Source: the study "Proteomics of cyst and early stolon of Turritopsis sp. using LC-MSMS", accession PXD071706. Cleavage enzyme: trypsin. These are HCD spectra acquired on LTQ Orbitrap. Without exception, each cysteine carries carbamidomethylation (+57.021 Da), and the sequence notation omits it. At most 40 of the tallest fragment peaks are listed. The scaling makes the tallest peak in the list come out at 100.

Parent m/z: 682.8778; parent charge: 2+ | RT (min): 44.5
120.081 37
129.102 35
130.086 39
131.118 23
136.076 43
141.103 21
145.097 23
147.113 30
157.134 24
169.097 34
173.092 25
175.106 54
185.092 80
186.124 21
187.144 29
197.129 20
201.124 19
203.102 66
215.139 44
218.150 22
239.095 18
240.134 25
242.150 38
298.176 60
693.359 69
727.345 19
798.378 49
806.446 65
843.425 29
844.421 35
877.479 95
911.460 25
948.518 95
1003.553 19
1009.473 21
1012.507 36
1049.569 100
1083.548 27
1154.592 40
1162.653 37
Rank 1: TTLTAAICTTLAK
Probability: 0.99
Mods: only the fixed ones | Formula: C58H105N15O20S | Theoretical neutral mass: 1363.7381 Da | Intensity explained: 63% | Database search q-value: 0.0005
Fragment ions:
* 1049.569 = y(10)
* 877.479 = y(8)
* 948.518 = y(9)
* 185.092 = b(2)-H2O
* 693.359 = y(6)
* 203.102 = b(2)
* 806.446 = y(7)
* 298.176 = b(3)-H2O
* 175.106 = a(2)
* 215.139 = TL internal
* 130.086 = y(1)-NH3
* 1162.653 = y(11)
* 129.102 = y(1)-H2O
* 147.113 = y(1)
* 187.144 = TL-CO internal
* 173.092 = TA internal
* 145.097 = TA-CO internal
* 218.150 = y(2)
* 197.129 = TL-H2O internal
* 201.124 = y(2)-NH3